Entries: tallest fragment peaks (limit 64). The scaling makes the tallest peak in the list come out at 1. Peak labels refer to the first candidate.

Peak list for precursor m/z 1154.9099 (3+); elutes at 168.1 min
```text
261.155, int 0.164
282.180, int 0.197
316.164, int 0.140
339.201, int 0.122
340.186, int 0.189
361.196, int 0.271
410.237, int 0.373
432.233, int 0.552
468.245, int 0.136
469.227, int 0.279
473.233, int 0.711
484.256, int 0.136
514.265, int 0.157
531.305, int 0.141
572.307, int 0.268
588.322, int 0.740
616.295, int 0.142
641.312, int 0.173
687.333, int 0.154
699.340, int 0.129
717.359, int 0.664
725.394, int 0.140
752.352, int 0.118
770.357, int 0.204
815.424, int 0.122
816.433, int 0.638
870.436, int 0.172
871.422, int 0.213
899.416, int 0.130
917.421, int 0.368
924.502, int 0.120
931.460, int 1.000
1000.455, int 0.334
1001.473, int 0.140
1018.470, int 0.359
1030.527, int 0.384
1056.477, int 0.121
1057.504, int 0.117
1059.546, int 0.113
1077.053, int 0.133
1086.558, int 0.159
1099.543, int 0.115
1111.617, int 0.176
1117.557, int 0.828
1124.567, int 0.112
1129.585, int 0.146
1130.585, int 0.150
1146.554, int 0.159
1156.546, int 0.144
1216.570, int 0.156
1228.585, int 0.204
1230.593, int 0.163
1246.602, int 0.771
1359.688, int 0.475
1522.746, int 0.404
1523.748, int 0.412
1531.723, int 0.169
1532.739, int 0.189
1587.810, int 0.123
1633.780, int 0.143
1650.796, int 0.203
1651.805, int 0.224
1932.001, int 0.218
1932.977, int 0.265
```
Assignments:
ion	m/z
int. PAL	282.18
int. PAF	316.16
int. PIE	340.19
y(2)	361.20
int. PALQ	410.24
y(3)	432.23
int. PIEE	469.23
int. PAFPA	484.26
int. PTPAF	514.27
y(4)	531.31
y(5)	588.32
int. PIEEF	616.30
b(6)	641.31
y(6)	717.36
b(7)	770.36
y(7)	816.43
b(8)-H2O	899.42
b(8)	917.42
y(8)	931.46
b(9)-H2O	1000.46
b(9)	1018.47
y(9)	1030.53
y(10)-H2O	1099.54
y(10)	1117.56
b(11)	1216.57
y(11)-H2O	1228.59
y(11)	1246.60
y(12)	1359.69
y(13)	1522.75
y(27)-H2O^2	1523.75
b(14)	1531.72
b(14) iso1	1532.74
y(14)-NH3	1633.78
y(14)	1650.80
y(14) iso1	1651.81
Sequence: AETPIEEFTPTPAFPALQYLESVDVEGVAWR
Certainty: confident, 99%
Mods: none; Molecular formula: C160H236N36O50; Share of listed intensity explained: 70%; Backbone bonds with an ion: 19 of 30; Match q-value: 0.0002; Protein's organism: Mus musculus; Residues whose order the peaks leave open: A1-E6, P10-T11, P12-F14, P15-L17, W30-R31

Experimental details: Source organism: Mus musculus. Sample details: genotype: wild type. Proteins were cut into peptides with trypsin. Instrument: Q Exactive Plus; fragmentation: HCD.